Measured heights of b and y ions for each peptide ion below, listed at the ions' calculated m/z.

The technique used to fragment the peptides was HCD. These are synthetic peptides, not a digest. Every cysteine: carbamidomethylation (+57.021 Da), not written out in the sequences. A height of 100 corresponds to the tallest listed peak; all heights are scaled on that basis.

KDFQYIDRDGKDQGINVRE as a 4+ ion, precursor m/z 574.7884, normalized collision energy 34
148.060 / 55 y1
244.129 / 9 b2
304.162 / 12 y2
403.230 / 17 y3
408.222 / 7 y7^2+
462.908 / 12 y12^3+
494.572 / 4 b12^3+
501.250 / 17 y13^3+
517.273 / 100 y4
519.256 / 14 b4
533.769 / 4 b8^2+
538.945 / 4 y14^3+
558.294 / 19 y10^2+
591.283 / 8 b9^2+
593.299 / 13 y15^3+
615.807 / 5 y11^2+
619.794 / 7 b10^2+
635.985 / 9 y16^3+
682.320 / 15 b5
683.841 / 8 b11^2+
685.008 / 21 y17^3+
687.378 / 76 y6
693.858 / 20 y12^2+
723.350 / 31 y18^3+
741.355 / 9 b12^2+
751.371 / 34 y13^2+
805.384 / 4 b13^2+
807.913 / 29 y14^2+
815.437 / 29 y7
833.895 / 5 b14^2+
889.445 / 59 y15^2+
890.437 / 36 b15^2+
930.464 / 15 y8
953.474 / 13 y16^2+
1115.580 / 5 y10
1238.580 / 4 b10

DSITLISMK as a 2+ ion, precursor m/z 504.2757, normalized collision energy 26
147.113 / 3 y1
203.066 / 12 b2
278.153 / 3 y2
316.150 / 4 b3
346.704 / 1 y6^2+
365.185 / 15 y3
403.246 / 9 y7^2+
417.198 / 6 b4
446.762 / 1 y8^2+
478.269 / 15 y4
530.282 / 2 b5
591.353 / 23 y5
643.366 / 1 b6
692.401 / 100 y6
805.485 / 27 y7
892.517 / 1 y8

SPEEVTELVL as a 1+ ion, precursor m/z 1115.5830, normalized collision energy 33
185.092 / 22 b2
231.170 / 3 y2
314.135 / 36 b3
443.177 / 100 b4
542.246 / 61 b5
643.293 / 18 b6
772.336 / 36 b7
885.420 / 24 b8

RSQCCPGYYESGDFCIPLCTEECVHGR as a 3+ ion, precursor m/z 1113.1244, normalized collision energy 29
232.140 / 9 y2
369.199 / 8 y3
468.268 / 4 y4
505.203 / 4 b8^2+
532.230 / 3 b4
574.235 / 8 y9^2+
586.734 / 4 b9^2+
628.298 / 5 y5
630.777 / 4 y10^2+
651.255 / 5 b10^2+
679.303 / 38 y11^2+
692.260 / 19 b5
694.772 / 3 b11^2+
735.845 / 6 y12^2+
757.341 / 8 y6
780.796 / 10 b13^2+
846.335 / 8 b7
854.330 / 6 b14^2+
886.384 / 8 y7
934.345 / 6 b15^2+
987.431 / 13 y8
1009.398 / 24 b8
1147.462 / 15 y9
1172.461 / 15 b9
1260.546 / 9 y10
1301.504 / 13 b10
1357.599 / 100 y11
1388.536 / 5 b11
1445.557 / 3 b12
1470.683 / 4 y12
1560.584 / 10 b13
1630.714 / 4 y13
1707.653 / 3 b14
1867.683 / 3 b15
1980.767 / 2 b16

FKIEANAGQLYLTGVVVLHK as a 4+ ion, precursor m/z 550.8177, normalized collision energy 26
147.113 / 14 y1
276.171 / 16 b2
284.172 / 14 y2
295.171 / 2 b5^2+
298.200 / 7 y5^2+
352.192 / 18 b6^2+
376.245 / 8 y7^2+
376.897 / 6 y10^3+
387.711 / 25 b7^2+
389.255 / 4 b3
397.256 / 17 y3
414.592 / 6 y11^3+
416.222 / 18 b8^2+
426.769 / 34 y8^2+
457.278 / 2 y12^3+
476.285 / 2 y13^3+
480.251 / 16 b9^2+
483.311 / 46 y9^2+
496.324 / 25 y4
518.297 / 16 b4
536.793 / 13 b10^2+
564.842 / 97 y10^2+
589.334 / 21 b5
595.393 / 39 y5
618.325 / 4 b11^2+
621.384 / 100 y11^2+
685.414 / 31 y12^2+
694.461 / 11 y6
703.377 / 35 b6
713.924 / 53 y13^2+
749.443 / 13 y14^2+
751.482 / 47 y7
753.901 / 3 b14^2+
774.414 / 16 b7
806.464 / 3 y15^2+
831.436 / 21 b8
852.530 / 74 y8
959.495 / 28 b9
965.614 / 36 y9
1072.579 / 7 b10
1128.678 / 18 y10

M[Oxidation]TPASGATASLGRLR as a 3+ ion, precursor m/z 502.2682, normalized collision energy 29
175.119 / 2 y1
249.090 / 11 b2
288.203 / 1 y2
307.708 / 1 y5^2+
386.743 / 1 y7^2+
417.180 / 1 b4
437.267 / 1 y8^2+
472.785 / 1 y9^2+
501.296 / 6 y10^2+
544.812 / 15 y11^2+
580.331 / 14 y12^2+
628.857 / 100 y13^2+
679.381 / 3 y14^2+
701.442 / 1 y6
873.526 / 1 y8
1088.617 / 1 y11

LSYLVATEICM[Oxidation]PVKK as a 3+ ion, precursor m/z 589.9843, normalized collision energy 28
147.113 / 10 y1
201.123 / 42 b2
275.208 / 9 y2
364.187 / 34 b3
389.701 / 2 y6^2+
446.243 / 5 y7^2+
471.329 / 14 y4
477.271 / 6 b4
510.764 / 5 y8^2+
561.288 / 24 y9^2+
576.339 / 2 b5
596.807 / 58 y10^2+
618.364 / 6 y5
646.341 / 100 y11^2+
702.883 / 63 y12^2+
778.395 / 25 y6
784.415 / 74 y13^2+
827.931 / 64 y14^2+
891.479 / 19 y7
1020.522 / 15 y8
1121.569 / 21 y9
1192.606 / 24 y10
1291.675 / 6 y11
1404.759 / 1 y12

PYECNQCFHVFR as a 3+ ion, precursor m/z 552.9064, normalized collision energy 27
175.119 / 10 y1
261.123 / 29 b2
279.661 / 7 y4^2+
322.187 / 27 y2
353.195 / 3 y5^2+
390.166 / 12 b3
421.256 / 27 y3
433.211 / 7 y6^2+
497.240 / 4 y7^2+
550.197 / 4 b4
554.261 / 13 y8^2+
558.315 / 35 y4
618.732 / 8 b9^2+
634.277 / 54 y9^2+
664.240 / 4 b5
668.266 / 2 b10^2+
698.798 / 87 y10^2+
705.383 / 22 y5
780.330 / 100 y11^2+
792.298 / 4 b6
865.414 / 19 y6
952.329 / 3 b7
993.472 / 6 y7
1099.397 / 2 b8
1107.515 / 8 y8
1267.546 / 4 y9

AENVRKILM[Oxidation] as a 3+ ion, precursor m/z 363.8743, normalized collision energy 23
166.053 / 9 y1
201.087 / 9 b2
279.137 / 3 y2
315.130 / 1 b3
338.712 / 1 y5^2+
388.247 / 4 y6^2+
406.243 / 1 b7^2+
445.268 / 73 y7^2+
462.785 / 1 b8^2+
509.789 / 100 y8^2+
676.417 / 1 y5

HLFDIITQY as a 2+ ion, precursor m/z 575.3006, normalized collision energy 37
182.081 / 37 y1
251.150 / 62 b2
310.140 / 6 y2
398.219 / 11 b3
411.187 / 2 y3
420.734 / 4 b7^2+
513.246 / 88 b4
626.330 / 100 b5
739.414 / 17 b6
840.461 / 2 b7
968.520 / 1 b8